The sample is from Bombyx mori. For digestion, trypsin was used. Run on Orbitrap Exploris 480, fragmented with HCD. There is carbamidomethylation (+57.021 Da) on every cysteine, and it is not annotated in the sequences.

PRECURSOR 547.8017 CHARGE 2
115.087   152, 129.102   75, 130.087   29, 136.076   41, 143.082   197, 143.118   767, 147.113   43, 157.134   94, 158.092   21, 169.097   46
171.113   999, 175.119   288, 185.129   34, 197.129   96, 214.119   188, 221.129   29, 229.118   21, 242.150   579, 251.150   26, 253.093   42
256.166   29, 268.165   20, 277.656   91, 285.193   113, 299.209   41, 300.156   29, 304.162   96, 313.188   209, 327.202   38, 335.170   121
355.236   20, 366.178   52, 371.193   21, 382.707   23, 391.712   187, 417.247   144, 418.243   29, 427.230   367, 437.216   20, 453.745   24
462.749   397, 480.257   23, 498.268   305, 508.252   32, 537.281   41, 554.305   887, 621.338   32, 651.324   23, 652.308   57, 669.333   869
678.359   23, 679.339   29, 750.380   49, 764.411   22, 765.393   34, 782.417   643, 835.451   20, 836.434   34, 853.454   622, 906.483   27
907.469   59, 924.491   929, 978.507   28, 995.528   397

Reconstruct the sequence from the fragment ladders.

Precursor (2+) at m/z 547.8017: neutral mass 1093.589 Da.

y series from the C-terminal end, starting value H2O + H+ (19.018):
y1 175.119: +156.101 = R
y2 304.162: +129.043 = E
y3 417.247: +113.085 = L/I
y4 554.305: +137.058 = H
y5 669.333: +115.028 = D
y6 782.417: +113.084 = L/I
y7 853.454: +71.037 = A
y8 924.491: +71.037 = A
y9 995.528: +71.037 = A
Last y -> MH+ (whole peptide): 99.07 = V

The b ions, taken from the N-terminus, build up from a proton (1.007):
b2 171.113: +170.106 = perhaps A + V, or G + L/I (order unknown)
b3 242.150: +71.037 = A
b4 313.188: +71.038 = A
b 678.359: +365.171 = a gap (residues unknown)
How far from the last b ion to MH+ minus water? 398.23 = a gap (residues unknown)

Match: VAAAIDHLER, calculated mass 1093.588 Da. These steps cannot tell L from I.

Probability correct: 99%
What each peak is: 175.119 y1, 304.162 y2, 417.247 y3, 554.305 y4, 669.333 y5, 335.170 y5 2+, 782.417 y6, 391.712 y6 2+, 853.454 y7, 427.230 y7 2+, 924.491 y8, 462.749 y8 2+, 995.528 y9, 498.268 y9 2+, 171.113 b2, 242.150 b3, 313.188 b4, 678.359 b7, 158.092 y1-NH3, 537.281 y4-NH3, 651.324 y5-H2O, 652.308 y5-NH3, 764.411 y6-H2O, 765.393 y6-NH3, 382.707 y6-H2O 2+, 835.451 y7-H2O, 836.434 y7-NH3, 906.483 y8-H2O, 907.469 y8-NH3, 453.745 y8-H2O 2+, 978.507 y9-NH3, 143.118 a2, 285.193 a4, 115.087 internal AA-CO, 143.082 internal AA, 157.134 internal AI-CO, 185.129 internal AI, 214.119 internal AAA, 229.118 internal ID, 251.150 internal HL, 253.093 internal DH, 256.166 internal AAI, 300.156 internal AID, 327.202 internal AAAI, 366.178 internal IDH, 371.193 internal AAID, 437.216 internal AIDH